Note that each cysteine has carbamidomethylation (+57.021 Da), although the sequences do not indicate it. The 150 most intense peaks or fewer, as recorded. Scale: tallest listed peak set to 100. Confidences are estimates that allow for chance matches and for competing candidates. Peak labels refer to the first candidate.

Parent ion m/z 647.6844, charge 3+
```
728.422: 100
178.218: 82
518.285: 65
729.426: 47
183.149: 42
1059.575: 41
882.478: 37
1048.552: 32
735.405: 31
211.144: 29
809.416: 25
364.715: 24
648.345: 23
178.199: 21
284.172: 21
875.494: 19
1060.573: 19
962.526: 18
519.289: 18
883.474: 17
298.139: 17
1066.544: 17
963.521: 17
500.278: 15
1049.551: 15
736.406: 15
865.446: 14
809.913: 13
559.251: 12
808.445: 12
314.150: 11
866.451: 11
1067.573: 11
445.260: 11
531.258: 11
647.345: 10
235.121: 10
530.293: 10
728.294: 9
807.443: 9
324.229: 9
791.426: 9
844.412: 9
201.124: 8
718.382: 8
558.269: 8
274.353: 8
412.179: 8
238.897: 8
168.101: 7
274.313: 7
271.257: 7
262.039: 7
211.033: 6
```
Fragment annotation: 183.149 a2, 211.144 b2, 235.121 int. PH, 284.172 y2, 298.139 int. PEA, 324.229 b3, 364.715 y6++, 445.260 int. PLPH, 518.285 y4, 519.289 y4 iso1, 530.293 y9++, 559.251 int. PEANF, 718.382 b7-NH3, 728.422 y6, 729.426 y6 iso1, 735.405 b7, 736.406 b7 iso1, 809.416 y14++, 809.913 y14++ iso1, 865.446 b8-NH3, 866.451 b8-NH3 iso1, 875.494 y7, 882.478 b8, 883.474 b8 iso1, 962.526 y8, 963.521 y8 iso1, 1048.552 b10-H2O, 1049.551 b10-H2O iso1, 1059.575 y9, 1060.573 y9 iso1
Top candidate: LPLPEANFPSFPLPHHK
Estimated probability: 0.99
Other candidates: -
Modified residues: none
Formula: C94H137N23O22
Theoretical neutral mass: 1940.0309 Da
Matched intensity: 70%
Backbone bonds with an ion: 9 of 16
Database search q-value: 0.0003
Observed mass: 1940.031 Da
Cleavage: one end was not made by the enzyme

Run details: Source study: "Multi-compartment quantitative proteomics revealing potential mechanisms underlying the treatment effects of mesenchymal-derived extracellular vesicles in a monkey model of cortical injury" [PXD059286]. Organism: Macaca mulatta. Sample conditions: material: depleted plasma; health: cortical injury of primary motor cortex; time: 14 days after injury (before second infusion). Enzymatic digestion was performed using trypsin. The measurements used Orbitrap Fusion Lumos as the mass spectrometer and HCD for fragmentation.